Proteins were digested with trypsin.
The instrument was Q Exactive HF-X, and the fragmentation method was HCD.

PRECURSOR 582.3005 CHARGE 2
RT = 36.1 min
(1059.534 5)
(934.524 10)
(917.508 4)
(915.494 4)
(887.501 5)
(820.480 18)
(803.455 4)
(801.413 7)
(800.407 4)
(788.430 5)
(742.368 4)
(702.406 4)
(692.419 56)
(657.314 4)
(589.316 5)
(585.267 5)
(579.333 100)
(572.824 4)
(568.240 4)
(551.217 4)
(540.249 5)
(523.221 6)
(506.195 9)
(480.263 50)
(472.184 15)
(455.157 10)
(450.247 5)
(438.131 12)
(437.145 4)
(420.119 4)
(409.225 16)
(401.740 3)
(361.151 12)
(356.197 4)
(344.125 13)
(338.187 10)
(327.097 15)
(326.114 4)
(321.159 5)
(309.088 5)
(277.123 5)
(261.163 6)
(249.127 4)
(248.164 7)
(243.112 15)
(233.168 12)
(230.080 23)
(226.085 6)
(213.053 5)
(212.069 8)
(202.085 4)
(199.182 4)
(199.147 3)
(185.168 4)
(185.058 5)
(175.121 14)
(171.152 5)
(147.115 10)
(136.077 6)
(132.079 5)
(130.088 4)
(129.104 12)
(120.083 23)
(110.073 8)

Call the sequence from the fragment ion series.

The precursor ion (m/z 582.3005, charge 2+) has a neutral mass of 1162.586 Da.

y series, C-terminal end first, starting from the mass of water plus a proton (19.018):
y1 175.121: +156.103 = R
y2 338.187: +163.066 = Y
y3 409.225: +71.038 = A
y4 480.263: +71.038 = A
y5 579.333: +99.070 = V
y6 692.419: +113.086 = L/I
y7 820.480: +128.061 = Q
y8 934.524: +114.044 = N
How far from the last y ion to MH+? 229.07 = possibly D + N (order not shown)

b series, N-terminal residue first, counted from a proton (1.007):
b2 230.080: +229.073 = possibly D + N (order not shown)
b3 344.125: +114.045 = N
b4 472.184: +128.059 = Q
b5 585.267: +113.083 = L/I

So far the sequence reads {229.073}NQLVAAYR, with masses in place of the unread parts. Read L as L or I.

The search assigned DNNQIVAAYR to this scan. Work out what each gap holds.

229.073: DN, 229.070 by calculation
Peptide mass: 1162.573 Da (calculated).

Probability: 99%
Peak identities: 136.077 (imm(Y)) | 175.121 (y1) | 202.085 (a2) | 212.069 (b2-H2O) | 213.053 (b2-NH3) | 230.080 (b2) | 243.112 (int(NQ)) | 321.159 (y2-NH3) | 326.114 (b3-H2O) | 327.097 (b3-NH3) | 338.187 (y2) | 344.125 (b3) | 356.197 (int(NQI)) | 409.225 (y3) | 455.157 (b4-NH3) | 472.184 (b4) | 480.263 (y4) | 568.240 (b5-NH3) | 579.333 (y5) | 585.267 (b5) | 692.419 (y6) | 803.455 (y7-NH3) | 820.480 (y7) | 934.524 (y8)